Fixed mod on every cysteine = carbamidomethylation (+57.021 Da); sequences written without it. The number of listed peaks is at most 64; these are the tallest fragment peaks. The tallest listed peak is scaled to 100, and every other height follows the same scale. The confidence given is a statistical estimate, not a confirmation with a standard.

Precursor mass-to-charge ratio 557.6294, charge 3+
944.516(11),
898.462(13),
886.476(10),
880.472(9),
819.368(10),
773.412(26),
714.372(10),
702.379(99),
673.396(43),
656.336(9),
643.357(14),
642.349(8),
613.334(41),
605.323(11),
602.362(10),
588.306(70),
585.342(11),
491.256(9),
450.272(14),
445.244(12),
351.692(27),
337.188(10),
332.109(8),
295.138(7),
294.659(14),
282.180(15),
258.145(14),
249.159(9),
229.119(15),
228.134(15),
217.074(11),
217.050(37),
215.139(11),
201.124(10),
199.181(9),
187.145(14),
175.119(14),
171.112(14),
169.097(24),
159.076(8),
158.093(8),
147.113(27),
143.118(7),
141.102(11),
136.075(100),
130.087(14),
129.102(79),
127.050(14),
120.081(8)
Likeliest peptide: GDPAPALYLAPSQTAAK
Est. probability: 0.90
PTMs: none
Precursor error: -0.7 ppm
Protein match: Bifunctional ligase/repressor BirA (birA, A0AAX1K3C0)
Location: 97-113
Organism: Streptococcus mutans
Precursor neutral mass: 1669.866 Da
Matched peaks: y1 (147.113), y6 (605.323), y7 (702.379), y7(2+) (351.692), y8 (773.412), b9 (898.462), y1-H2O (129.102), y1-NH3 (130.087), y2-NH3 (201.124), int. PA-CO (141.102), int. PA (169.097), int. PAL (282.180), int. PAPA (337.188), int. PALY (445.244), int. PAPAL (450.272), int. PAPALY (613.334), Y immonium (136.075)

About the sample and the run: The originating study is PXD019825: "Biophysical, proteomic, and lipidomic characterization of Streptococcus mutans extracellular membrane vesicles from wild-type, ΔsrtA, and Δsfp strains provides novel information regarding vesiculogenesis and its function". Sample species: Streptococcus mutans serotype C. Experimental condition: material: cytoplasmic membrane; medium: Terleckyj defined medium; genotype: srtA deletion. enzyme=trypsin. The data come from Q Exactive HF.